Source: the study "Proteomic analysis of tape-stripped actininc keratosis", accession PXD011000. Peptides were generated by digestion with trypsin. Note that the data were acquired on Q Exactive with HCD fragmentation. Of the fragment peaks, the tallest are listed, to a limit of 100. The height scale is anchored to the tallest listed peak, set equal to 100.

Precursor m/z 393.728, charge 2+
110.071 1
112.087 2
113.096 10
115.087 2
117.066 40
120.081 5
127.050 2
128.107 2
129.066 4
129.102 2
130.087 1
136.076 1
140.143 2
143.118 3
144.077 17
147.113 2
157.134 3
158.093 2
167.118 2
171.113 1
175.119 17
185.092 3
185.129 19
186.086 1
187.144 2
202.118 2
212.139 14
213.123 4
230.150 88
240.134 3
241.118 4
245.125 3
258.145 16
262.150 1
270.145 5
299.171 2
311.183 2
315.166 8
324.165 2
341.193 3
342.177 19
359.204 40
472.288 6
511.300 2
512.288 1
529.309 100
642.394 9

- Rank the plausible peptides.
  (cam)-SLGIPSR
ID confidence: very likely
Could also be: none

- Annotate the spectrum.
  112.087 is imm(R-NH3); 117.066 is a1; 143.118 is internal LG-CO; 158.093 is y1-NH3; 171.113 is internal LG; 175.119 is y1; 185.092 is internal PS; 230.150 is a2; 240.134 is b2-H2O; 245.125 is y2-NH3; 258.145 is b2; 262.150 is y2; 315.166 is b3; 341.193 is y3-H2O; 342.177 is y3-NH3; 359.204 is y3; 472.288 is y4; 511.300 is y5-H2O; 512.288 is y5-NH3; 529.309 is y5; 642.394 is y6

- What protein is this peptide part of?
  Protein-glutamine gamma-glutamyltransferase E (TGM3, Q08188), residues 286 to 292 (not unique: other genes encoding it, 1).

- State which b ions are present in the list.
  b2 and b3.

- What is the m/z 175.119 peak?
  The ion y1 accounts for m/z 175.119: the last residue (R), charge 1+.

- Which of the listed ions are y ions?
  y1, y2, y3, y4, y5 and y6.